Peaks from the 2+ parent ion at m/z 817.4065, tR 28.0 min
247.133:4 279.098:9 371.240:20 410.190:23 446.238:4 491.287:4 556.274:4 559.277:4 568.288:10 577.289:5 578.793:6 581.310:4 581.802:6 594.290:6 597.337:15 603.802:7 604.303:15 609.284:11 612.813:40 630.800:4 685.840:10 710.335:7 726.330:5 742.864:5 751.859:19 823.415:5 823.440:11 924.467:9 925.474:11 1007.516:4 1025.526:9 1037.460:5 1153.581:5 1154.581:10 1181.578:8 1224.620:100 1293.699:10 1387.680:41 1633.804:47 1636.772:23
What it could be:
* LTRPEPETTQAYDL | high, 99%
Formula: C71H112N18O26
Matched intensity: 79%
Neutral mass: 1632.798 Da
Termini: one end was not made by the enzyme
Matched peaks: {"247.133": "y2", "279.098": "internal-YD", "371.240": "b3", "410.190": "y3", "568.288": "b10-18^2", "577.289": "b10^2", "597.337": "b5", "603.802": "b11-18^2", "604.303": "b11-17^2", "609.284": "y5", "612.813": "b11^2", "685.840": "b12-17^2", "710.335": "y6", "742.864": "b13-18^2", "751.859": "b13^2", "823.440": "b7", "924.467": "b8", "1007.516": "b9-18", "1025.526": "b9", "1037.460": "y9", "1153.581": "b10", "1224.620": "b11", "1387.680": "b12", "1633.804": "p"}

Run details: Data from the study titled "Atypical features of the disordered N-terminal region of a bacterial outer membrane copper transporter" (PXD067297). Source species: Caulobacter vibrioides NA1000. Sample details: strain: NA1000; medium: PYE. Cleavage enzyme: trypsin. The measurements were made on timsTOF Pro.